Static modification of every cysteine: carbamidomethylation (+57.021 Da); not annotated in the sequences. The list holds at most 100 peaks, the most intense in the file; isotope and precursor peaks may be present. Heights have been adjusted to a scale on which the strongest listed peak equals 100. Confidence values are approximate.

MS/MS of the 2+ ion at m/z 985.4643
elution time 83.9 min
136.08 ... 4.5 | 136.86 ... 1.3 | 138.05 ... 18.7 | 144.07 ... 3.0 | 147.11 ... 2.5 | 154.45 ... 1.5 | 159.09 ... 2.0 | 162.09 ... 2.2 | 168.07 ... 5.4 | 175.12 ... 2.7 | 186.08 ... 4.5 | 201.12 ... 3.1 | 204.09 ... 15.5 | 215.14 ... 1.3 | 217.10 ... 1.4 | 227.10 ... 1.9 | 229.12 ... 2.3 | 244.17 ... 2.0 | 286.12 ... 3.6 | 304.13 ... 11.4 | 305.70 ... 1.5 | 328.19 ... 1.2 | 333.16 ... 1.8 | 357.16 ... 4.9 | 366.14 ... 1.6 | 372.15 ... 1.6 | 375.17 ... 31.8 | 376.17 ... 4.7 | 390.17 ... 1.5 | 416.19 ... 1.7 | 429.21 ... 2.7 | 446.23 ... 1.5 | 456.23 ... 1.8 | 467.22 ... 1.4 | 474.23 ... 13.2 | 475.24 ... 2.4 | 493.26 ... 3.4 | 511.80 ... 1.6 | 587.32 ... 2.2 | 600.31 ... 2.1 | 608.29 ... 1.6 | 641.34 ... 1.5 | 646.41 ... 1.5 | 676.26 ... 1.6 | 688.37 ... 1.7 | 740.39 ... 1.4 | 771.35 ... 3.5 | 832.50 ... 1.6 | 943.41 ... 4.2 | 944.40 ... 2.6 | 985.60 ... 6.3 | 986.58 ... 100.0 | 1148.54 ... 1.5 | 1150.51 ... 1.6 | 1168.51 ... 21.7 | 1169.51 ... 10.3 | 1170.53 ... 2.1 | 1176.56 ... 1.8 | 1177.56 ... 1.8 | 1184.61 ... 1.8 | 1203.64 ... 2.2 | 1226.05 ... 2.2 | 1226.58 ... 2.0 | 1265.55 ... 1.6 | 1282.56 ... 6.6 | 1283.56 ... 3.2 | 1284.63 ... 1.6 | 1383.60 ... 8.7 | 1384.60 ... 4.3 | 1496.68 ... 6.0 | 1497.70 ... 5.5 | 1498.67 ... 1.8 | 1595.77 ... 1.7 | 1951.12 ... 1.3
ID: [+42.0106]-FNAVLTNPQGDYDTSTGK (0.80); else something else (0.20)
Measured neutral mass: 1968.914 Da
Peak annotations: 375.17 [b(3)]; 1168.51 [y(11)]; 474.23 [b(4)]; 304.13 [b(2)]; 1169.51 [y(11) 13C]; 1383.60 [y(13)]; 1282.56 [y(12)]; 1496.68 [y(14)]; 357.16 [b(3)-H2O]; 376.17 [b(3) 13C]; 136.08 [Imm-Y]; 1384.60 [y(13) 13C]; 943.41 [y(9)]; 286.12 [b(2)-H2O]; 771.35 [y(7)]; 493.26 [y(5)]; 1283.56 [y(12) 13C]; 944.40 [y(9) 13C]; 147.11 [y(1)]; 475.24 [b(4) 13C]; 162.09 [a(1)]; 587.32 [b(5)]; 456.23 [b(4)-H2O]; 1595.77 [y(15)]; 688.37 [b(6)]; 608.29 [y(6)]; 676.26 [int. PQGDYD]; 1150.51 [y(11)-H2O]; 1265.55 [y(12)-NH3]; 215.14 [int. LT]

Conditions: Species of origin: Homo sapiens. Conditions of this sample: material: wound fluid; clinical group: fingertip amputation wound; treatment: silicone finger cap. The peptides come from proteins digested with trypsin. Measured on Q Exactive HF.